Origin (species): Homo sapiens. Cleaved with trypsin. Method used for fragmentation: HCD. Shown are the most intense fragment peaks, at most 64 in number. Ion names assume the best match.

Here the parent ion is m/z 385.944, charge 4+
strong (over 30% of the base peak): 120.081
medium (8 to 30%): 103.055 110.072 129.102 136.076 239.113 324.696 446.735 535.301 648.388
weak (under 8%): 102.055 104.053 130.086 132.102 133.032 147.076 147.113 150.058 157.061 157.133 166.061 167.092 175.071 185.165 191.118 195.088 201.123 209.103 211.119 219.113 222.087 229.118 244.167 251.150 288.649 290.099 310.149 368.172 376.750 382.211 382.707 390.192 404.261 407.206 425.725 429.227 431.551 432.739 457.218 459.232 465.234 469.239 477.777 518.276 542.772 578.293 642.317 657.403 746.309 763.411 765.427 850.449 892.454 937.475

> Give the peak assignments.
104.05: Imm-M, 110.07: Imm-H, 120.08: Imm-F, 129.10: y1-H2O+, 130.09: y1-NH3+, 147.08: int. SS-CO, 147.11: y1+, 157.06: int. SS-H2O, 175.07: int. SS, 191.12: int. AF-CO, 201.12: int. DL-CO, 209.10: int. HA, 211.12: int. TH-CO, 219.11: int. AF, 229.12: int. DL, 239.11: int. TH, 290.10: int. SSD, 310.15: int. THA, 324.70: y5++, 368.17: b3-H2O+, 382.21: y6++, 404.26: y3+, 425.73: y7++, 431.55: y11+++, 457.22: b4+, 465.23: y12+++, 469.24: y8++, 518.28: y4-NH3+, 535.30: y4+, 542.77: y9++, 578.29: y10++, 648.39: y5+, 763.41: y6+, 850.45: y7+, 937.48: y8+

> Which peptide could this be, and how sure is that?
FTHAFSSDLMRTK [almost certain, 99%]

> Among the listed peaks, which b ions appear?
b4.

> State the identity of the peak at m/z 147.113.
The peak at m/z 147.113 is assigned to y1+, which represents the last residue (K), charge 1+.